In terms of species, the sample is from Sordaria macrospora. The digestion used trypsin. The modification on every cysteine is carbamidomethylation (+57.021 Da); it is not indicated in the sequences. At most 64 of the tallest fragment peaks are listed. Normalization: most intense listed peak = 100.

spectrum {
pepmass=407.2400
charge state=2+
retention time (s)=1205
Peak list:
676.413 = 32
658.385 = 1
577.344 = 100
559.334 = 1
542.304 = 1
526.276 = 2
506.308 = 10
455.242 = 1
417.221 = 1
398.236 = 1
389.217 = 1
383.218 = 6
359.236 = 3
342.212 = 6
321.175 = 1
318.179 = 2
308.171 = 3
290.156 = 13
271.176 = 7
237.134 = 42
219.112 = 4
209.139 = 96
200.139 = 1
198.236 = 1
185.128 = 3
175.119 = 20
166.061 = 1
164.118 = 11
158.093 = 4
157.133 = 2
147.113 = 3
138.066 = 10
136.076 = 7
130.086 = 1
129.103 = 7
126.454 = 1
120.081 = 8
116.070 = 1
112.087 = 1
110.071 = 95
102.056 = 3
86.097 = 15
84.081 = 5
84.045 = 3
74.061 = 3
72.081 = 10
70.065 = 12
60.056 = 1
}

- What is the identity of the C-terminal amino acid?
  Arginine, R.

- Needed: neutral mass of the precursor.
  (m/z − 1.00728) × 2 = 812.465 Da.

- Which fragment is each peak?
  V immonium 72.08, L/I immonium 86.10, H immonium 110.07, R-NH3 immonium 112.09, F immonium 120.08, AL-CO internal 157.13, y1-NH3 158.09, y1 175.12, AL internal 185.13, a2 209.14, AF internal 219.11, b2 237.13, y2-NH3 271.18, b3 308.17, VAF internal 318.18, y3-NH3 342.21, y3 359.24, VAFA internal 389.22, parent-H2O^2+ 398.24, b4 455.24, y4 506.31, b5 526.28, y5 577.34, y6 676.41

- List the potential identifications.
  HVAFALR
Confidence: 99%